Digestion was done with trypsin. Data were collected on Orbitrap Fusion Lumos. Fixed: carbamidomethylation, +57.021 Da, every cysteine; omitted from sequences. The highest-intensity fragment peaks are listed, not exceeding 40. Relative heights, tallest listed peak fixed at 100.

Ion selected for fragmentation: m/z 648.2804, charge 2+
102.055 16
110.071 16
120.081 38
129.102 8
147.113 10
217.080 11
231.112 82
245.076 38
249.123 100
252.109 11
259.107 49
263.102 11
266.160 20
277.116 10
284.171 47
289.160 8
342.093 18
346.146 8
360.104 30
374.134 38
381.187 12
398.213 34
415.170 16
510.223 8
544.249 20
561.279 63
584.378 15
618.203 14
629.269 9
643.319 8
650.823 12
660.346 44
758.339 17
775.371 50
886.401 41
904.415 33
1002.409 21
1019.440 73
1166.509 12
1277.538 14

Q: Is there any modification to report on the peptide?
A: No.

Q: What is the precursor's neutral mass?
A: In daltons, 1294.546, from (m/z − 1.00728) × 2.

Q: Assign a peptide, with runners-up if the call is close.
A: EFDEDVYNHK (high, 99%)

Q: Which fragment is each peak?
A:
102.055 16 a1
110.071 16 imm(H)
120.081 38 imm(F)
129.102 8 y1-H2O
147.113 10 y1
217.080 11 int DE-CO
231.112 82 n/a
245.076 38 int DE
249.123 100 a2
252.109 11 int NH
259.107 49 b2-H2O
263.102 11 int FD
266.160 20 y2-H2O
277.116 10 b2
284.171 47 y2
289.160 8 n/a
342.093 18 int DED-H2O
346.146 8 n/a
360.104 30 int DED
374.134 38 b3-H2O
381.187 12 y3-NH3
398.213 34 y3
415.170 16 int YNH
510.223 8 y8(2+)
544.249 20 y4-NH3
561.279 63 y4
584.378 15 n/a
618.203 14 b5-H2O
629.269 9 n/a
643.319 8 y5-NH3
650.823 12 n/a
660.346 44 y5
758.339 17 y6-NH3
775.371 50 y6
886.401 41 y7-H2O
904.415 33 y7
1002.409 21 y8-NH3
1019.440 73 y8
1166.509 12 y9
1277.538 14 n/a